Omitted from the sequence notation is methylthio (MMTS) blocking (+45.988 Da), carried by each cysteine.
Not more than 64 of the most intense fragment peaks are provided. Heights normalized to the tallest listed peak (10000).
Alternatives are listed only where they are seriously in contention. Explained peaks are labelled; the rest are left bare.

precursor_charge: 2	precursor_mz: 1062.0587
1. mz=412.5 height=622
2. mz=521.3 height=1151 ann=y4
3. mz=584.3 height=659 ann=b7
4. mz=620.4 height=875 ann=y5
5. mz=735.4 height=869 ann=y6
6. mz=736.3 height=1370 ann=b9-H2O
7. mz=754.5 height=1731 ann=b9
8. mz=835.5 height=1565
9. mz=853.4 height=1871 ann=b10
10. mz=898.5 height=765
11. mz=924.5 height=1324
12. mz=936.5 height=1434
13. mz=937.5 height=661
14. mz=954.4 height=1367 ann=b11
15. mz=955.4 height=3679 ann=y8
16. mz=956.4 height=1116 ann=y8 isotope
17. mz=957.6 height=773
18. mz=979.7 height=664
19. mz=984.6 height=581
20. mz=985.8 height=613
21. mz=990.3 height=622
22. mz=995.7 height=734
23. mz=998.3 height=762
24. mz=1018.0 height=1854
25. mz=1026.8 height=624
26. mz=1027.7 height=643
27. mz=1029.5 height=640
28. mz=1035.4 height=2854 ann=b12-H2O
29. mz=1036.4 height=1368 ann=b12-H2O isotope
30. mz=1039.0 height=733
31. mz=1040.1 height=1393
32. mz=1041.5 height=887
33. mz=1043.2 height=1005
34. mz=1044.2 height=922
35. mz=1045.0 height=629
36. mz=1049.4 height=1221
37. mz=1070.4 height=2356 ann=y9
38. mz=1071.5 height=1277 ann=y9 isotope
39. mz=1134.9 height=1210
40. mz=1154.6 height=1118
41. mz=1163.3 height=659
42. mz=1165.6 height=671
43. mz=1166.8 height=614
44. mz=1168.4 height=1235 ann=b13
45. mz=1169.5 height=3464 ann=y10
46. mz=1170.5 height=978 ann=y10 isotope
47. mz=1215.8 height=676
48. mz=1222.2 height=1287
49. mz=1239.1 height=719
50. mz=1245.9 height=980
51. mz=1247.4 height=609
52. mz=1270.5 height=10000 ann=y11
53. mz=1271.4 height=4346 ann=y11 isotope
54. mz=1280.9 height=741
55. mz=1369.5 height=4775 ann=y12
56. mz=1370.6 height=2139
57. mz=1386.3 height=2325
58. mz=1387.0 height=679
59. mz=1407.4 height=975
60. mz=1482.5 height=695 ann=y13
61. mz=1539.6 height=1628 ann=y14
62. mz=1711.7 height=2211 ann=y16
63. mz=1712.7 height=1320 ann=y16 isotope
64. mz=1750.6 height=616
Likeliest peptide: AGLAVGDGLVTVN(+0.98)GYDVFNLK [high, 98%]
Modified residues: deamidation on N13
Calculated monoisotopic mass: 2122.0946 Da
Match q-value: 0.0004
Protein match: PDZ and LIM domain protein Zasp (BEMITA_LOCUS6329, A0A9P0CF36)
Taxon: Bemisia tabaci
Neutral mass: 2122.103 Da
Residues the ladder does not order: A1-V5, G6-D7, G14-Y15, F18-K21

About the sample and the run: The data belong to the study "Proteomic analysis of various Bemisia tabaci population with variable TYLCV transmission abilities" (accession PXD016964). The sample was prepared from Bemisia tabaci. Conditions of this sample: material: whole adult insects; medium: cotton seedlings. Protein digestion was performed with trypsin. The mass spectrometer was LTQ Orbitrap Velos. Expect fragment mass errors of up to 0.5 m/z.